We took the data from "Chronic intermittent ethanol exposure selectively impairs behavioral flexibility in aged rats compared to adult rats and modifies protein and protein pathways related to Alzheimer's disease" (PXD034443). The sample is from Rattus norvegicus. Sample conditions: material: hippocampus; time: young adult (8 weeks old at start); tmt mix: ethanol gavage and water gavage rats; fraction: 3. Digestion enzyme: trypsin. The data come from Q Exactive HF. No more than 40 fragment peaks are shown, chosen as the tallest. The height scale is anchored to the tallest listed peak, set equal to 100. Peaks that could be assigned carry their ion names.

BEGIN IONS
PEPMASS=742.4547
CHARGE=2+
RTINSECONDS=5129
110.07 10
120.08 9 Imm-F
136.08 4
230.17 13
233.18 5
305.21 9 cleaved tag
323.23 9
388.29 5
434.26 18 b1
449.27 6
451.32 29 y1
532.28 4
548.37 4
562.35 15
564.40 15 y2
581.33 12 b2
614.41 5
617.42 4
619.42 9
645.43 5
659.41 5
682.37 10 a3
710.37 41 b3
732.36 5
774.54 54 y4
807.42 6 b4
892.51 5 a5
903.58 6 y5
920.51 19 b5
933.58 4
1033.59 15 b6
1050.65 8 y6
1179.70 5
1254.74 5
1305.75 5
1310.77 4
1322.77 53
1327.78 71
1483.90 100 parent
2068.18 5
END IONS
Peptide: (+304.21)-EFEPLLK(+304.21), probability 99%
Modified residues: a TMTpro tag on the N-terminus and a TMTpro tag on K7; Formula: C58[13C]14H116N10[15N]4O18; Theoretical neutral mass: 1482.8943 Da; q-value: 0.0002